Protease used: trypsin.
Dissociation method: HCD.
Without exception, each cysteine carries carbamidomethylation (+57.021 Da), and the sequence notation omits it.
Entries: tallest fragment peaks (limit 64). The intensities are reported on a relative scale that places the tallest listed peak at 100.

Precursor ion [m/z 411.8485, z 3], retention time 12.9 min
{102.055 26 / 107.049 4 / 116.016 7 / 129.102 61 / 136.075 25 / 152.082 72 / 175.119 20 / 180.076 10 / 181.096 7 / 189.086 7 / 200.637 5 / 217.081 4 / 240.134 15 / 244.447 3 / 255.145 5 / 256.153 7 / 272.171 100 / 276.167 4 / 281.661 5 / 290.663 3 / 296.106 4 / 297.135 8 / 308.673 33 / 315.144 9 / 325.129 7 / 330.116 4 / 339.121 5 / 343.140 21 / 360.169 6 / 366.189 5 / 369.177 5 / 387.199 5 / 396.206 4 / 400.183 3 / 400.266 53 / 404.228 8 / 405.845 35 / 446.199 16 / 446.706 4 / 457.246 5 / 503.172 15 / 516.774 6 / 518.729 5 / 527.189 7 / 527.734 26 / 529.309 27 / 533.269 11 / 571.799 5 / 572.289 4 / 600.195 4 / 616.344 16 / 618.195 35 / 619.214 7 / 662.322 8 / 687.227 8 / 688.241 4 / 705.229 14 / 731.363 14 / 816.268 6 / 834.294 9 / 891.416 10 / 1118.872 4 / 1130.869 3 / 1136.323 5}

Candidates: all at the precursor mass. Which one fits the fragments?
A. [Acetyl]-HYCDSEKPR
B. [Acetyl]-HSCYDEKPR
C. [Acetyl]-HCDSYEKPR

(A)
Matched ions (b and y): 16 for A, 8 for B and 8 for C.

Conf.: 99%
Peaks accounted for: 102.055 imm E, 136.075 imm Y, 152.082 a_1, 175.119 y_1, 180.076 b_1, 189.086 int(SE-CO), 200.637 y_3++, 217.081 int(SE), 255.145 y_2-NH3, 256.153 y_4-H2O++, 272.171 y_2, 308.673 y_5++, 315.144 a_2, 325.129 b_2-H2O, 343.140 b_2, 366.189 y_6++, 400.266 y_3, 405.845 precursor-H2O+++, 446.199 y_7++, 503.172 b_3, 518.729 y_8-H2O++, 527.734 y_8++, 529.309 y_4, 616.344 y_5, 618.195 b_4, 705.229 b_5, 731.363 y_6, 816.268 b_6-H2O